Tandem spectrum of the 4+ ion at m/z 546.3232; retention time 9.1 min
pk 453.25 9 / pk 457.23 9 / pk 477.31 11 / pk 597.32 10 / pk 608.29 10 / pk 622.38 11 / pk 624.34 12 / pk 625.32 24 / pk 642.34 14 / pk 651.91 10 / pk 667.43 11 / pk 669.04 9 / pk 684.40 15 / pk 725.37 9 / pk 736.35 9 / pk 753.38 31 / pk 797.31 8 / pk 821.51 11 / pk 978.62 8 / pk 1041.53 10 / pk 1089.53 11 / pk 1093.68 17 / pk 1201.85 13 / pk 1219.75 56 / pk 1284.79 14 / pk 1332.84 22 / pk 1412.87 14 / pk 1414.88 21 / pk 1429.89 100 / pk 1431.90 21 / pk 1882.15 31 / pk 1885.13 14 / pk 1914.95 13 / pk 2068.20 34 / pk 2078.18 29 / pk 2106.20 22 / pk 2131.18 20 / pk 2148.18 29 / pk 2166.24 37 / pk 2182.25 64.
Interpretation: NWRPAQPLKNRKIKASFK (confidence 0.90)
PTMs: none
Formula: C100H164N32O23
Error: -0.5 ppm
Intensity explained: 53%
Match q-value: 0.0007
Neutral mass: 2181.264 Da
Order taken from the database: P4-A5, K9-R11, K12-K18
Peak annotations:
pk 453.25 9 (?) / pk 457.23 9 (b(3)) / pk 477.31 11 (y(12)^3+) / pk 597.32 10 (a(5)) / pk 608.29 10 (b(5)-NH3) / pk 622.38 11 (?) / pk 624.34 12 (?) / pk 625.32 24 (b(5)) / pk 642.34 14 (?) / pk 651.91 10 (?) / pk 667.43 11 (?) / pk 669.04 9 (?) / pk 684.40 15 (?) / pk 725.37 9 (?) / pk 736.35 9 (b(6)-NH3) / pk 753.38 31 (b(6)) / pk 797.31 8 (?) / pk 821.51 11 (y(7)) / pk 978.62 8 (?) / pk 1041.53 10 (?) / pk 1089.53 11 (?) / pk 1093.68 17 (?) / pk 1201.85 13 (?) / pk 1219.75 56 (y(10)) / pk 1284.79 14 (?) / pk 1332.84 22 (y(11)) / pk 1412.87 14 (y(12)-NH3) / pk 1414.88 21 (?) / pk 1429.89 100 (y(12)) / pk 1431.90 21 (?) / pk 1882.15 31 (y(16)) / pk 1885.13 14 (?) / pk 1914.95 13 (?) / pk 2068.20 34 (y(17)) / pk 2078.18 29 (?) / pk 2106.20 22 (?) / pk 2131.18 20 (?) / pk 2148.18 29 (?) / pk 2166.24 37 (?) / pk 2182.25 64 (prec).

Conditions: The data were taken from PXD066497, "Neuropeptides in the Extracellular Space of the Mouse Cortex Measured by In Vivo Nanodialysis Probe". Taxon: Mus musculus. Measurement was carried out with no protease digestion. Mass spectrometer used: timsTOF Pro.